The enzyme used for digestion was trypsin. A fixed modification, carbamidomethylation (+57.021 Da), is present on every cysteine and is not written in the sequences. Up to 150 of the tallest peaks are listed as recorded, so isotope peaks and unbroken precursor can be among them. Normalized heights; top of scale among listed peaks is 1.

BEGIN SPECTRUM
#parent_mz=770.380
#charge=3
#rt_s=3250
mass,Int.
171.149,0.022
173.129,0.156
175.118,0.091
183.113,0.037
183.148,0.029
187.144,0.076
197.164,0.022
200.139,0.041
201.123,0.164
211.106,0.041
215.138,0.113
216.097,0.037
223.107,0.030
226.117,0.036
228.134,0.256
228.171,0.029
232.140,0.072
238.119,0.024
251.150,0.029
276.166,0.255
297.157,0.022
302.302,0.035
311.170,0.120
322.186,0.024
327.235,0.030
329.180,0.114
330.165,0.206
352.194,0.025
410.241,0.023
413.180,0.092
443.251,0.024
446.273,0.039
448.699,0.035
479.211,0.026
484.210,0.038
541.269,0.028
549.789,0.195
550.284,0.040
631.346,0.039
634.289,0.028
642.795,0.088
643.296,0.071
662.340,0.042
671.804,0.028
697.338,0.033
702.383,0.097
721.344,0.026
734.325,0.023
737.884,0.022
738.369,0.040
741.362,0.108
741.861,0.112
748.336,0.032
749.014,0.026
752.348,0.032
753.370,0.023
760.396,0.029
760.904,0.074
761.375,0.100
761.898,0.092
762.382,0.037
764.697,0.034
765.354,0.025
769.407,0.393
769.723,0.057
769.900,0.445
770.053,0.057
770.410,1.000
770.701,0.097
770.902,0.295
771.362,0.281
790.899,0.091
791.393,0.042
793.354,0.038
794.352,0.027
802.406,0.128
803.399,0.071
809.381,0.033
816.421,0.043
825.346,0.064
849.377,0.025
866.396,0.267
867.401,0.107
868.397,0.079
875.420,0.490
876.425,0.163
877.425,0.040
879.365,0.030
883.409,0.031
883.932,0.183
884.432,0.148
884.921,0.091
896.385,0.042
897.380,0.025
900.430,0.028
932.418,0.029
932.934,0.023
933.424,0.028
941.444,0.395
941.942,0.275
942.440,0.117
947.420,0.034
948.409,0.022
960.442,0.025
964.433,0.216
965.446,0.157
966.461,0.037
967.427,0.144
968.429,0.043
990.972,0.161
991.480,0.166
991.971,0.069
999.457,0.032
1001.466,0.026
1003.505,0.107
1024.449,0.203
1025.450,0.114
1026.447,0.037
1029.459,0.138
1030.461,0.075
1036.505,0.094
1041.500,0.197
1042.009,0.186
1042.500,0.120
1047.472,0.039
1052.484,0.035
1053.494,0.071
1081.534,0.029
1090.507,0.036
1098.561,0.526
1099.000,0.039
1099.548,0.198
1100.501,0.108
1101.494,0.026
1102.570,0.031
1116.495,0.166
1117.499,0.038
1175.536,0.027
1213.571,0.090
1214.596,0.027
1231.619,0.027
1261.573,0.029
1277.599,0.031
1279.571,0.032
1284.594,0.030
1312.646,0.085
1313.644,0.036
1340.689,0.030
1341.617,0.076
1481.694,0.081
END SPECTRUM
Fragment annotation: 875.420 = y8; 941.444 = y17^2; 941.942 = y17^2 isotope; 228.134 = b2; 276.166 = y2; 1041.500 = y19^2; 1042.009 = y19^2 isotope; 883.932 = y16^2; 991.480 = y18^2 isotope; 876.425 = y8 isotope; 990.972 = y18^2; 884.432 = y16^2 isotope; 311.170 = b3-H2O; 942.440 = y17^2 2nd isotope; 329.180 = b3; 741.861 = y13^2 isotope; 741.362 = y13^2; 1003.505 = y9; 790.899 = y14^2; 175.118 = y1; 1481.694 = y13; 791.393 = y14^2 isotope; 200.139 = a2; 211.106 = b2-NH3; 877.425 = y8 2nd isotope; 764.697 = p-NH3^3; 1102.570 = y10; 900.430 = b17-H2O^2; 1231.619 = y11; 1214.596 = y11-NH3; 721.344 = y6; 479.211 = int(EVSY); 932.934 = y17-NH3^2; 410.241 = b4-H2O
Proposed peptide: INTVDGEVSYEVKPGTQTDTR
Match probability: 0.99
PTMs: none
Molecular formula: C97H157N27O38
Theoretical neutral mass: 2308.1183 Da
Matched intensity: 30%
Another precursor seems to contribute: TVELPNNAATQGAVR/2 at m/z 770.91, with 201.123 = b2; 330.165 = b3; 443.251 = b4; 631.346 = y6; 702.383 = y7; 1098.561 = y11; 1340.689 = y13